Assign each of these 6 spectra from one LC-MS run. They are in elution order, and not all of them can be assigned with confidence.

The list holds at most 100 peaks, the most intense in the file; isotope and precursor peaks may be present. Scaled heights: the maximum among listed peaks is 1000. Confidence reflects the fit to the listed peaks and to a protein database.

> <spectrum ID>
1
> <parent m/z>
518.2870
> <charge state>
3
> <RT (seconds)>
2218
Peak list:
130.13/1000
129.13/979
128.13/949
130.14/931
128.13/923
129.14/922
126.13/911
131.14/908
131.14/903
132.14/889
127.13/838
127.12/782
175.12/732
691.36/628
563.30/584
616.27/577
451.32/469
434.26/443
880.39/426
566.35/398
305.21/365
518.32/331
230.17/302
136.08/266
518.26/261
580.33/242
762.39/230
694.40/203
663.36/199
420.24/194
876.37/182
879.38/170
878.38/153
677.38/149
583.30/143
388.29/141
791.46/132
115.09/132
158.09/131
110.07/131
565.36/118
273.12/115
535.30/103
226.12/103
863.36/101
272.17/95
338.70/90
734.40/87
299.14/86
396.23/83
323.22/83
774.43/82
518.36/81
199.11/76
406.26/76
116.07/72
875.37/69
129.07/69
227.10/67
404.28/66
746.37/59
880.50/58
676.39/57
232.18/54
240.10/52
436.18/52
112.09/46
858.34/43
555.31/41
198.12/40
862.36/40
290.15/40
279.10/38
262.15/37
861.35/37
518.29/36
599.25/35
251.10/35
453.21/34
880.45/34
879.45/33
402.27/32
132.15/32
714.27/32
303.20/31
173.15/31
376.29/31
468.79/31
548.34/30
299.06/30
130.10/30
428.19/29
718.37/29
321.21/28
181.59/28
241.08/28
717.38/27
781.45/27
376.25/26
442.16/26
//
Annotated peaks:
reporter ion 126.13
reporter ion 127.12
reporter ion 127.13
reporter ion 128.13
reporter ion 128.13
reporter ion 129.13
reporter ion 129.14
reporter ion 130.13
reporter ion 130.14
reporter ion 131.14
reporter ion 131.14
reporter ion 132.14
reporter ion 132.15
intact tag 305.21
y4(2+) 396.23
a1 406.26
b1 434.26
y1 451.32
a2 535.30
y2-18 548.34
b2 563.30
y2 566.35
a3 663.36
y3-18 676.39
y3-17 677.38
b3 691.36
y3 694.40
a4 734.40
b4 762.39
y4-17 774.43
y4 791.46
Best candidate: (+304.21)-EEQAPQN(+0.98)K(+304.21), probability 0.98
Modified residues: a TMTpro tag on the N-terminus, deamidation on N7 and a TMTpro tag on K8; Molecular formula: C54[13C]14H111N13[15N]4O23; Matched intensity: 68%; Bonds covered: 7 of 7; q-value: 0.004; Source protein: L-lactate dehydrogenase A chain (Ldha, P06151); Residues: 15-22; Organism: Mus musculus

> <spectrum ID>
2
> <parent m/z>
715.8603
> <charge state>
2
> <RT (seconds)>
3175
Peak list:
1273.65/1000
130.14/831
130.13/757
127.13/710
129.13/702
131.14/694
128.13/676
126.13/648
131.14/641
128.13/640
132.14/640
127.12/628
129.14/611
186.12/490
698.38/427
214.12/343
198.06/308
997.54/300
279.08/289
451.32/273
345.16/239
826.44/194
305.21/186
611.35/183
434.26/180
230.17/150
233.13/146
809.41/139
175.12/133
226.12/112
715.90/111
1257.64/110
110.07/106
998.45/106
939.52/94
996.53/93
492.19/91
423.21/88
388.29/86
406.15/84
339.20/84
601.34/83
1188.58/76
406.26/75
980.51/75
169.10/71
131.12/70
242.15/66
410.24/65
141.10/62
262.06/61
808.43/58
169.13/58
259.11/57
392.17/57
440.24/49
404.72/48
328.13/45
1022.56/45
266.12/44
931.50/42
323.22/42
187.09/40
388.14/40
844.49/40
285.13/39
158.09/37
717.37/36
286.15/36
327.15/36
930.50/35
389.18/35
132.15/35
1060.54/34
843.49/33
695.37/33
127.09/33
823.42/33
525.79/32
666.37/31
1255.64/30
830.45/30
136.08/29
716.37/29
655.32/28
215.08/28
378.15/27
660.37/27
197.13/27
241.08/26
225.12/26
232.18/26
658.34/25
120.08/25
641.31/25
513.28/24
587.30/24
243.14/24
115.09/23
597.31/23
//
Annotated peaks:
reporter ion 126.13
reporter ion 127.12
reporter ion 127.13
reporter ion 128.13
reporter ion 128.13
reporter ion 129.13
reporter ion 129.14
reporter ion 130.13
reporter ion 130.14
reporter ion 131.14
reporter ion 131.14
reporter ion 132.14
reporter ion 132.15
a2 186.12
b2 214.12
intact tag 305.21
b3-18 327.15
b3-17 328.13
b3 345.16
internal VMM(+15.99) 378.15
internal M(+15.99)IQ 389.18
internal MM(+15.99)I 392.17
y4-18(2+) 404.72
y1 451.32
b4 492.19
y2 611.35
y3 698.38
y4-18 808.43
y4-17 809.41
y4 826.44
y5 939.52
y6-64 1022.56
Best candidate: NVMM(+15.99)IQSC(+57.02)K(+304.21), probability 0.99
Modified residues: oxidation on M4, carbamidomethylation on C8 and a TMTpro tag on K9; Molecular formula: C52[13C]7H104N14[15N]2O18S3; Matched intensity: 67%; Bonds covered: 7 of 8; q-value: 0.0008; Source protein: CCN family member 1 (Ccn1, P18406); Residues: 344-352; Organism: Mus musculus

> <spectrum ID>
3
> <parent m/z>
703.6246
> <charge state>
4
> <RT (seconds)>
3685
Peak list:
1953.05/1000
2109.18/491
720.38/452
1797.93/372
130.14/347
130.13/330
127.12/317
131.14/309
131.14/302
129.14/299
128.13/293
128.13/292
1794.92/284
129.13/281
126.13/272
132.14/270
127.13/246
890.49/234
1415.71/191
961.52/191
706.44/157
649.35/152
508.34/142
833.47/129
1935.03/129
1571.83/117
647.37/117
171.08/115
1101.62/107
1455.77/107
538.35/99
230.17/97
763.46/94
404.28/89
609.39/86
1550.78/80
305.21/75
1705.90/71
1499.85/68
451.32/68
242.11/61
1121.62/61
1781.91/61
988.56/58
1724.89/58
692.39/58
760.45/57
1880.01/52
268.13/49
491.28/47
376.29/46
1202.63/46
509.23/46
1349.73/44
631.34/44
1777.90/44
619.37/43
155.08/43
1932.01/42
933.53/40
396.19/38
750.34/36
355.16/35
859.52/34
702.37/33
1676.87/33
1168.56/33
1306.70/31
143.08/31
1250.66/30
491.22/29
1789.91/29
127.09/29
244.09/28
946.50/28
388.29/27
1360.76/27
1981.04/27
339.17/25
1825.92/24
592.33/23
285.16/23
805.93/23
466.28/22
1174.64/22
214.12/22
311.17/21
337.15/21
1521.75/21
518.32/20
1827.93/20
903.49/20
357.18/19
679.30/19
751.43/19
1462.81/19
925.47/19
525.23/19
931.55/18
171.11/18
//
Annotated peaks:
reporter ion 126.13
reporter ion 127.12
reporter ion 127.13
reporter ion 128.13
reporter ion 128.13
reporter ion 129.13
reporter ion 129.14
reporter ion 130.13
reporter ion 130.14
reporter ion 131.14
reporter ion 131.14
reporter ion 132.14
internal GAP(+15.99) 242.11
internal GPP(+15.99) 268.13
intact tag 305.21
internal P(+15.99)GAP 339.17
internal PP(+15.99)GS 355.16
internal P(+15.99)GAPG 396.19
y1 451.32
y7(2+) 466.28
b2 491.28
y2 508.34
internal PGPP(+15.99)GS 509.23
internal PP(+15.99)GSP(+15.99)G 525.23
b3 592.33
y3 609.39
b4-18 631.34
b4 649.35
a5 692.39
y4 706.44
b5 720.38
y5 763.46
b6 833.47
b7 890.49
y7 931.55
a8 933.53
b8 961.52
y8 988.56
y9 1101.62
a11 1174.64
b11 1202.63
y13 1455.77
Best candidate: (+304.21)-GETGALGAP(+15.99)GAPGPP(+15.99)GSP(+15.99)GPAGPTGK(+304.21), probability 0.55 / (+304.21)-GETGALGAP(+15.99)GAP(+15.99)GPPGSP(+15.99)GPAGPTGK(+304.21), probability 0.15 / other, probability 0.30

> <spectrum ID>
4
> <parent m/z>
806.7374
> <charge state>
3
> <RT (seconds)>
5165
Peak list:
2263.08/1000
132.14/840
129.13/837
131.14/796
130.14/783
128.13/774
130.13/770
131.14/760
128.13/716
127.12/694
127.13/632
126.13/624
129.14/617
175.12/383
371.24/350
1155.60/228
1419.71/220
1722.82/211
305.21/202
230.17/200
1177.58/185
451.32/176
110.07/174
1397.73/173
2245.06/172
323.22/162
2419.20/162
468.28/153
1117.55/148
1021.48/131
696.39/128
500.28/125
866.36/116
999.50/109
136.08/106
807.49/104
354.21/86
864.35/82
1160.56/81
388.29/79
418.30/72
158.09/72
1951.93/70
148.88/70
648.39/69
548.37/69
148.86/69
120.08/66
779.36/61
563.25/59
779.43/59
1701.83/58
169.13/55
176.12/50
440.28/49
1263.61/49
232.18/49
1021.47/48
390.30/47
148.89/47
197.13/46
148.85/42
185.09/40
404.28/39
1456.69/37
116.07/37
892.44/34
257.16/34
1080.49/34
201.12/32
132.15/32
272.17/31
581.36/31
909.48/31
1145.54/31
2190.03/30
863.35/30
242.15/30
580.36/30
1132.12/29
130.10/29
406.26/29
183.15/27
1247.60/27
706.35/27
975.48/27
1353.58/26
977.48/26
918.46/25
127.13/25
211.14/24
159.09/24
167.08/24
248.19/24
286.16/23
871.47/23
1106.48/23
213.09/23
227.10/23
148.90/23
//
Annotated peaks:
reporter ion 126.13
reporter ion 127.12
reporter ion 127.13
reporter ion 127.13
reporter ion 128.13
reporter ion 128.13
reporter ion 129.13
reporter ion 129.14
reporter ion 130.13
reporter ion 130.14
reporter ion 131.14
reporter ion 131.14
reporter ion 132.14
reporter ion 132.15
Y immonium 136.08
y1-17 158.09
y1 175.12
y1 13C 176.12
y2-17 257.16
intact tag 305.21
y3-17 354.21
y3 371.24
a1 440.28
b1 468.28
y4 500.28
b2 581.36
b3 696.39
b6 999.50
y10-17 1160.56
y10 1177.58
y12 1419.71
y15 1722.82
Best candidate: (+304.21)-YIDSTDLEPSTLQEEPVR with a sodium ion in place of a proton (+21.982 Da) (unlocalised), probability 0.90
Source protein: CTP synthase 1 (Ctps1, P70698); Residues: 336-353; Organism: Mus musculus

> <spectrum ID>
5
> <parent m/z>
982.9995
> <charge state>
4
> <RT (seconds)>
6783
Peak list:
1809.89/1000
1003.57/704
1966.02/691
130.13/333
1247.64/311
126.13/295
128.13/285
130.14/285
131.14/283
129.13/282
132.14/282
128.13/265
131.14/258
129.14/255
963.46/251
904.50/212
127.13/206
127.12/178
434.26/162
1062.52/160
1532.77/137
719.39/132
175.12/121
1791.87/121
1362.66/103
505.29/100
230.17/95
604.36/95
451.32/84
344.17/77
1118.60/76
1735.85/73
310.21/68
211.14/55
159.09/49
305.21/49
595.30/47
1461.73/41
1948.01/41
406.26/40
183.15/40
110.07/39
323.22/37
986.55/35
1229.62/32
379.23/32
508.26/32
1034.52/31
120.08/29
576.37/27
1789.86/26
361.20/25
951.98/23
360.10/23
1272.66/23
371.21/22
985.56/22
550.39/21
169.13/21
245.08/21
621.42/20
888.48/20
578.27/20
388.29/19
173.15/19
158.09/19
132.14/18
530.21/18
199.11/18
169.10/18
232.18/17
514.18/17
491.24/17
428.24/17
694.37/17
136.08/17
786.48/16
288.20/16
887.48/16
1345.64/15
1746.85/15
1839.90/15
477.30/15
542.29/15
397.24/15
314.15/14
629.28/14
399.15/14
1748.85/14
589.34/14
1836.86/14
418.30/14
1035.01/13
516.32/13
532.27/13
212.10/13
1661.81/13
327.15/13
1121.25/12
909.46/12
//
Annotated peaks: none
Best candidate: unassigned

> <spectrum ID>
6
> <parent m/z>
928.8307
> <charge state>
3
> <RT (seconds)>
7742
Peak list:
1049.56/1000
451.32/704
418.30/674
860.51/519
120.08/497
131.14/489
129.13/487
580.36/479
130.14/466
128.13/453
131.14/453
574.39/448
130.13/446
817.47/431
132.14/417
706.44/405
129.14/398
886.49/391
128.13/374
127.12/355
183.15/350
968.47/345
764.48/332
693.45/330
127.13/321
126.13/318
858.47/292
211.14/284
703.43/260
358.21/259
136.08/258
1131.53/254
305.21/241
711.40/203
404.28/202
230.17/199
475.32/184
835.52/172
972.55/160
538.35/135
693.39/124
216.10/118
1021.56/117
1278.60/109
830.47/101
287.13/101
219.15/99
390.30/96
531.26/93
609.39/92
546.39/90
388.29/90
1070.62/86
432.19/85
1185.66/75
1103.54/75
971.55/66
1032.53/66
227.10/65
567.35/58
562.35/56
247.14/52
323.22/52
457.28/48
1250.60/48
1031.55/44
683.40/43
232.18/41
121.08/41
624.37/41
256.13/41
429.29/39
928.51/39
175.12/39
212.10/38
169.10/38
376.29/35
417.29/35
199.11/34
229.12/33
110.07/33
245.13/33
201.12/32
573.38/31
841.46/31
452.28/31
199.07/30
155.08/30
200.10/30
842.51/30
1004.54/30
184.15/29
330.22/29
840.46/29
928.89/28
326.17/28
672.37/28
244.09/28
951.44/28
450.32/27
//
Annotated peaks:
F immonium 120.08
F immonium 13C 121.08
reporter ion 126.13
reporter ion 127.12
reporter ion 127.13
reporter ion 128.13
reporter ion 128.13
reporter ion 129.13
reporter ion 129.14
reporter ion 130.13
reporter ion 130.14
reporter ion 131.14
reporter ion 131.14
reporter ion 132.14
Y immonium 136.08
internal PI-28 183.15
internal PI-28 13C 184.15
internal QA 200.10
internal VE-28 201.12
internal PI 211.14
internal SQ 216.10
internal FV-28 219.15
internal VE 229.12
internal EN 244.09
internal FP 245.13
internal FV 247.14
internal SQA 287.13
intact tag 305.21
internal FPI 358.21
a1 390.30
b1 418.30
y1 451.32
internal PIFV 457.28
b2 475.32
a3 546.39
y2-18 562.35
b3 574.39
y2 580.36
internal PIFVSQ 672.37
y3 693.45
b4 703.43
y4 764.48
b5 817.47
y5 835.52
b6-17 951.44
b6 968.47
y15-18(2+) 1032.53
a7 1103.54
b7 1131.53
a8 1250.60
b8 1278.60
Best candidate: (+304.21)-LGVENC(+47.98)YFPIFVSQAALEK(+304.21), probability 0.90
Modified residues: a TMTpro tag on the N-terminus, trioxidation on C6 and a TMTpro tag on K19; Molecular formula: C115[13C]14H200N24[15N]4O37S; Matched intensity: 70%; Bonds covered: 13 of 18; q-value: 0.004; Source protein: Bifunctional glutamate/proline--tRNA ligase (Eprs1, Q8CGC7); Residues: 1071-1089; Organism: Mus musculus

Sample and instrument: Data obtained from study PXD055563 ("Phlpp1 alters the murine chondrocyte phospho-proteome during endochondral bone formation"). Sample: Mus musculus. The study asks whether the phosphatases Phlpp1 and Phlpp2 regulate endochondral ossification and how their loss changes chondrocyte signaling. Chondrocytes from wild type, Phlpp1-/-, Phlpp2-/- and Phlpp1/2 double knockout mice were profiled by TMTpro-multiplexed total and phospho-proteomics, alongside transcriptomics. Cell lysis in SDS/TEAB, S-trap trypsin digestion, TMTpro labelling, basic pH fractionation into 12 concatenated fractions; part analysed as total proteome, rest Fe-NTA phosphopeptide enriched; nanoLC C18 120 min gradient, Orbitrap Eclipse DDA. Experimental condition: material: chondrocytes; extract: total protein (unenriched); fraction: 12. Enzymatic digestion was performed using trypsin.